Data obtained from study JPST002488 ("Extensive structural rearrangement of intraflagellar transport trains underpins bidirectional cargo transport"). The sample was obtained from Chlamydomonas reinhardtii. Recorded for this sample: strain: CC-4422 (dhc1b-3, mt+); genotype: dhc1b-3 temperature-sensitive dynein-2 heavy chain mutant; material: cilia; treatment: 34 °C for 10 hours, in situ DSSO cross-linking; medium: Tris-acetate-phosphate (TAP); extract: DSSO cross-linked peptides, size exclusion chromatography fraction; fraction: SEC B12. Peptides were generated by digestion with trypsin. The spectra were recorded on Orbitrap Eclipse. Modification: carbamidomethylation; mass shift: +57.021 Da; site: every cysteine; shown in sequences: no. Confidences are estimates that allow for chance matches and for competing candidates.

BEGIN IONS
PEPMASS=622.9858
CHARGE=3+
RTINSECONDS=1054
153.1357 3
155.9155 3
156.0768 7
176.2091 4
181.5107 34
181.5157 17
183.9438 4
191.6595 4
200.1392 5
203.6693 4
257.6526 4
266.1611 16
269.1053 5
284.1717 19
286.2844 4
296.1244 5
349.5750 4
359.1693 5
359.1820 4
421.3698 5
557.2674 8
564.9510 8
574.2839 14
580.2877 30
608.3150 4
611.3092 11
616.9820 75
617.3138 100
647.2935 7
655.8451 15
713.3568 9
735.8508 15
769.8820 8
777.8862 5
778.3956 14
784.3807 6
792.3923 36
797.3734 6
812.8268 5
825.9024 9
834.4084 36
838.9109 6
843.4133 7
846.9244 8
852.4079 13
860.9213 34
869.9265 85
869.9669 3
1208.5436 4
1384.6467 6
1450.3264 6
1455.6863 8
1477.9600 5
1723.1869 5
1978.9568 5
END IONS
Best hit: KANQDNTERLENGLHK (0.90)
PTMs: none | Calculated mass: 1865.9344 Da | Intensity explained: 65% | Order not shown by the fragments: N3-Q4, N6-G13
Explained peaks: 284.1717 = y2+, 655.8451 = y11++, 713.3568 = y12++, 834.4084 = y14++, 869.9265 = y15++, 580.2877 = y15+++, 200.1392 = b2+, 557.2674 = b5+, 735.8508 = b13++, 792.3923 = b14++, 860.9213 = b15++, 266.1611 = y2-H2O+, 825.9024 = y14-NH3++, 852.4079 = b15-NH3++, 616.9820 = parent-H2O+++, 617.3138 = parent-NH3+++